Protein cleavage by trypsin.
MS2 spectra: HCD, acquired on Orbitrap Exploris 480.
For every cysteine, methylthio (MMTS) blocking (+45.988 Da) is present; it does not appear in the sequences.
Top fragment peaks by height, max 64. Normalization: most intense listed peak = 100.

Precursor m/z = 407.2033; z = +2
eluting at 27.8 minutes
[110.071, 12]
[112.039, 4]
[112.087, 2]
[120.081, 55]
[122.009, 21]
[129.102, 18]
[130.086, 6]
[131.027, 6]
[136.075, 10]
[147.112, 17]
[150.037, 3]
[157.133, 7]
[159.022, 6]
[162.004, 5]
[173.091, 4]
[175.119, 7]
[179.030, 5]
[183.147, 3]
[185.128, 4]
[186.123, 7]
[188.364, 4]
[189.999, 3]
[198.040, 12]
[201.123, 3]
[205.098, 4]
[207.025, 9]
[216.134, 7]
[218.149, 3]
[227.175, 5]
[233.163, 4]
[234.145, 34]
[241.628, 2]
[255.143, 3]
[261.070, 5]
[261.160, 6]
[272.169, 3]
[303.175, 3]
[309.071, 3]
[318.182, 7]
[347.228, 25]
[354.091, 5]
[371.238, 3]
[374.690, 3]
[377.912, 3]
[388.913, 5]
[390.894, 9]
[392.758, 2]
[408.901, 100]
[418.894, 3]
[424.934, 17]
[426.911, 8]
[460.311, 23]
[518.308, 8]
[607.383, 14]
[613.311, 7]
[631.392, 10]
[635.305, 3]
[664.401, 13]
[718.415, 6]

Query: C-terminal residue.
The residue is lysine (K).

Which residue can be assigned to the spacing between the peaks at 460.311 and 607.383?
The gap comes to 147.072. The residue that fits is phenylalanine (F), residue mass 147.068.

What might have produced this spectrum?
CGFLLSK - almost certain

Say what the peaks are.
120.081: F immonium
122.009: a(1)+
129.102: y(1)-H2O+
130.086: y(1)-NH3+
147.112: y(1)+
179.030: a(2)+
207.025: b(2)+
216.134: y(2)-H2O+
234.145: y(2)+
318.182: GFL internal
347.228: y(3)+
354.091: b(3)+
460.311: y(4)+
607.383: y(5)+
664.401: y(6)+